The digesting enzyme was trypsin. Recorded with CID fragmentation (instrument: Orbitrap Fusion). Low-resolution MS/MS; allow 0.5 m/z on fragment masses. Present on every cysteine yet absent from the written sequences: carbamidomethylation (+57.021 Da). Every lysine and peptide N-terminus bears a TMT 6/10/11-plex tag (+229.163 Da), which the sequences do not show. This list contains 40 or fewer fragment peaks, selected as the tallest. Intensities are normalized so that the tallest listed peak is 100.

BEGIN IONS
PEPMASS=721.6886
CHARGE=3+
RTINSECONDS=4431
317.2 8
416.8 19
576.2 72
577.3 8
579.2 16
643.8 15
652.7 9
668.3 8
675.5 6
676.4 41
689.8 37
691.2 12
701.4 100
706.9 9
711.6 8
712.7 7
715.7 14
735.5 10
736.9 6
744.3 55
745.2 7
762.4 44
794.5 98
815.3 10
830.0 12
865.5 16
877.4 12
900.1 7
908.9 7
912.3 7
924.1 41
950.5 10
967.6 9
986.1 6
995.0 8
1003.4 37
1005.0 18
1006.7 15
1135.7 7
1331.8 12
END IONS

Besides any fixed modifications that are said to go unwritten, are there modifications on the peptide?
None.

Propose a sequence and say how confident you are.
SPFDRPVEEDADAASTAR
Reliability: high, 99%

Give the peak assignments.
576.2	y6
691.2	y7
762.4	y8
877.4	y9
1006.7	y10
1135.7	y11
1331.8	y13
744.3	y14^2
924.1	y17^2
317.2	b1
676.4	b4
416.8	b5^2
579.2	b8^2
643.8	b9^2
701.4	b10^2
736.9	b11^2
794.5	b12^2
830.0	b13^2
865.5	b14^2
908.9	b15^2
995.0	b17^2
735.5	y14-H2O^2
815.3	b5-NH3
912.3	b6-NH3
900.1	b15-H2O^2
950.5	b16-H2O^2
986.1	b17-H2O^2
577.3	y6 13C